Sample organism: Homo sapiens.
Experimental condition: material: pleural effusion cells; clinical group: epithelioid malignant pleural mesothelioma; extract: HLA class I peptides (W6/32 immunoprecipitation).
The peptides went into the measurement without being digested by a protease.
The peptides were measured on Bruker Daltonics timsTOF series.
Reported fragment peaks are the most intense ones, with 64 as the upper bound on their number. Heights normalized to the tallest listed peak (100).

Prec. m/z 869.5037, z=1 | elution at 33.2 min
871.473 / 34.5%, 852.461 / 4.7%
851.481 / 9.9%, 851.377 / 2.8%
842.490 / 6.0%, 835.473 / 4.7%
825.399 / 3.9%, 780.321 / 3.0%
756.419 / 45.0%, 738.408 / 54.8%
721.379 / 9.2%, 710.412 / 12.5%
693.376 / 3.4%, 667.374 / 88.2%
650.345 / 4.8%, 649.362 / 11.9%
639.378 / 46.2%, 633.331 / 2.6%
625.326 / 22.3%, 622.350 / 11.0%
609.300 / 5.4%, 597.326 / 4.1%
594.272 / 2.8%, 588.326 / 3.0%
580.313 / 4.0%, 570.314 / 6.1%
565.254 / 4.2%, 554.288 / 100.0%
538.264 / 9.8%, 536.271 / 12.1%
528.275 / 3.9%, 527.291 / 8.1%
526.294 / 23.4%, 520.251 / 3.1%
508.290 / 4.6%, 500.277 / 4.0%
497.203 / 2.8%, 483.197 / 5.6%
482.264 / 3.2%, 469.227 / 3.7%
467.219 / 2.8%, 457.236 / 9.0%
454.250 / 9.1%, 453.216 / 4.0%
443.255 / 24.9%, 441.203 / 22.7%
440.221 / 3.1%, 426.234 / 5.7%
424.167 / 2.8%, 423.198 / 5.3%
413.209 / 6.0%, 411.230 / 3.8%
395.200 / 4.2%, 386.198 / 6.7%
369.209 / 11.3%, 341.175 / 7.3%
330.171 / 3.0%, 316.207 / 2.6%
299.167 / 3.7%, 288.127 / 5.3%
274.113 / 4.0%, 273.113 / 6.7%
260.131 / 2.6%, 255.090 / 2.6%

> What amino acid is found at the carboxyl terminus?
L/I, that is, leucine or isoleucine.

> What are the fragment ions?
588.326: y6+ | 756.419: y8+ | 369.209: b4+ | 426.234: b5+ | 554.288: b6+ | 667.374: b7+ | 738.408: b8+ | 570.314: y6-H2O+ | 536.271: b6-H2O+ | 649.362: b7-H2O+ | 650.345: b7-NH3+ | 721.379: b8-NH3+ | 526.294: a6+ | 639.378: a7+ | 710.412: a8+ | 851.481: p-H2O+ | 852.461: p-NH3+ | 273.113: SGQ internal | 299.167: GQI internal | 386.198: SGQI internal | 441.203: PASGQ internal | 527.291: a6+ isotope

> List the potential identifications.
1. LPASGQIAL	99%

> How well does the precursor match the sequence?
Using the theoretical m/z of 869.5091, one obtains an error of -6.2 ppm.